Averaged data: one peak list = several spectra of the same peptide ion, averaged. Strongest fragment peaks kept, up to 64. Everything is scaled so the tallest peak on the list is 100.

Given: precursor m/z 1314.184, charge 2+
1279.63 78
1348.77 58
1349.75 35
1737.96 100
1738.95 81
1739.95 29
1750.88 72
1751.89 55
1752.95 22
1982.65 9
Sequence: (+304.21)-NN(+0.98)LGWPYEPFQVPDDVK(+304.21)
Match probability: 0.35
Close rivals: (+304.21)-N(+0.98)NLGWPYEPFQVPDDVK(+304.21) (0.20)
The peaks do not settle the modification site.
Assigned peaks for the leading candidate: b8 1279.63, y9 1348.77, y9 M+1 1349.75, y12 1737.96, y12 M+1 1738.95, b12 1750.88, b12 M+1 1751.89

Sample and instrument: Sample organism: Arabidopsis thaliana. The technique used to fragment the peptides was CID. MS2 resolution: low (0.5 m/z tolerance).